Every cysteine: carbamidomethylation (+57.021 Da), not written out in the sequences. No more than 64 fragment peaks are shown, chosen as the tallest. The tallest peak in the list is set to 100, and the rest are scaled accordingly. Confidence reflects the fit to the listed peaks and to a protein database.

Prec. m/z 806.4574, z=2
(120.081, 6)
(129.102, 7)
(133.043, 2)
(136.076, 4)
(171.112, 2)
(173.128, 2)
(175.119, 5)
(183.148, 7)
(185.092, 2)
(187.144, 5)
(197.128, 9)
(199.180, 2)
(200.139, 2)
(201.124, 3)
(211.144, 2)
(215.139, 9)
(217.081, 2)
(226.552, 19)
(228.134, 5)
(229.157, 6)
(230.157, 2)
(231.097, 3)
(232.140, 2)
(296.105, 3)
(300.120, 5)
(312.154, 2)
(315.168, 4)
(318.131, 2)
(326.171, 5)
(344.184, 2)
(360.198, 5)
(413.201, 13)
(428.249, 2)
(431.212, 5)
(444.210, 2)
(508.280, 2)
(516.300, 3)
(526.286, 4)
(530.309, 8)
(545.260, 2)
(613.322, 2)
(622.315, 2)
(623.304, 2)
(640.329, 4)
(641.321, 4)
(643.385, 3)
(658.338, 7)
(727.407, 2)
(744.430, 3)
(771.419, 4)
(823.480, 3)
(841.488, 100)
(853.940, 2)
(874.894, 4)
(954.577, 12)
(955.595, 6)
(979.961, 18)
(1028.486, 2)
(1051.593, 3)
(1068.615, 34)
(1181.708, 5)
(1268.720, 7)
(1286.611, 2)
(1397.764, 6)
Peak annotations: 175.12 y1 | 232.14 y2 | 360.20 y4 | 530.31 y6 | 643.39 y7 | 744.43 y8 | 841.49 y9 | 954.58 y10 | 1068.62 y11 | 1181.71 y12 | 1268.72 y13 | 1397.76 y14 | 215.14 b2 | 344.18 b3 | 431.21 b4 | 658.34 b6 | 771.42 b7 | 727.41 y8-17 | 823.48 y9-18 | 1051.59 y11-17 | 197.13 b2-18 | 326.17 b3-18 | 413.20 b4-18 | 526.29 b5-18 | 640.33 b6-18 | 641.32 b6-17 | 187.14 a2 | 171.11 internal-IG | 173.13 internal-SI-28 | 183.15 internal-IP-28 | 200.14 internal-IN-28 | 201.12 internal-SI | 211.14 internal-IP | 217.08 internal-ES | 228.13 internal-IN | 231.10 internal-TE | 300.12 internal-TES-18 | 315.17 internal-SIN | 318.13 internal-TES | 428.25 internal-SINI | 444.21 internal-ESIN
Peptide: ITESINIPTIGIGAGR
Estimated probability: 0.99
Modifications: none
Elemental formula: C70H122N20O23
Theoretical neutral mass: 1610.8992 Da
Precursor error: +0.7 ppm
Intensity explained: 75%
Bond coverage: 12 of 15
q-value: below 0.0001

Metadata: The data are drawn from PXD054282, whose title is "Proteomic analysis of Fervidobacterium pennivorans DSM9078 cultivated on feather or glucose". Organism(s): Fervidobacterium pennivorans DSM 9078. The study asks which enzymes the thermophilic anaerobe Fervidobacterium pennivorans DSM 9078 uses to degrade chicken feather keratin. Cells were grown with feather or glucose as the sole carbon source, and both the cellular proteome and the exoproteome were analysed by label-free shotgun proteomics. The sample: strain: DSM 9078; genome: CP003260. Peptides were produced with trypsin as the protease. Recorded on Orbitrap Exploris 480.